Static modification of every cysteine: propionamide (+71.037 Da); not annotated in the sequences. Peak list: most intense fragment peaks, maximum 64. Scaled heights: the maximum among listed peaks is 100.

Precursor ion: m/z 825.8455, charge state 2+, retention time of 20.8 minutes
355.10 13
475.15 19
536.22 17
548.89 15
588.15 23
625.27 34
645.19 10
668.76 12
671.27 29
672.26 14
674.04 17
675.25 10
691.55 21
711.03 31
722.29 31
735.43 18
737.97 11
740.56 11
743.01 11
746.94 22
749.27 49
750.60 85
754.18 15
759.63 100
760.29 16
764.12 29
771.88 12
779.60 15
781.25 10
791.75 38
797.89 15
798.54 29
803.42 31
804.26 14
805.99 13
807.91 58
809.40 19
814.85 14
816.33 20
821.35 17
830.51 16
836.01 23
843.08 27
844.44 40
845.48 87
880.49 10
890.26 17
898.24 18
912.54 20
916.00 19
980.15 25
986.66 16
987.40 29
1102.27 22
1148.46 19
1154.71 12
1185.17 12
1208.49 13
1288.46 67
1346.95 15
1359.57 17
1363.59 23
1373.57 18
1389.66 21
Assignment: RMNTPACAADDATEN
Match confidence: 99%
Formula: C63H103N21O27S2
Share of listed intensity explained: 25%
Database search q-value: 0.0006
Protein match: Uncharacterized protein (Defa_25180, A0ABQ0EB80)
Assignments: 735.43 [y7], 980.15 [y9], 1148.46 [y11], 1363.59 [y13], 671.27 [b6], 845.48 [b7], 987.40 [b9], 1102.27 [b10], 1288.46 [b12], 1389.66 [b13], 898.24 [b8-H2O], 475.15 [a4], 672.26 [b6 M+1]

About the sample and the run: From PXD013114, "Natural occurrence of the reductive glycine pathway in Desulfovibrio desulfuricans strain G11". The sample material stems from Desulfovibrio falkowii. Tests whether Desulfovibrio desulfuricans strain G11 fixes CO2 through the reductive glycine pathway. Label-free proteomes of cells grown autotrophically (H2/CO2/sulphate) were compared with cells grown heterotrophically with added acetate (acetate/H2/CO2/sulphate), in biological replicates; only two heterotrophic runs are in this set. Sample conditions: strain: G11 (DSM 7057); material: cells; medium: heterotrophic (acetate/H2/CO2/sulphate); time: late exponential phase. Enzyme used for proteolysis: trypsin. The instrument was LTQ Orbitrap, and the fragmentation method was CID. Fragment masses are of low resolution, good to about 0.5 m/z.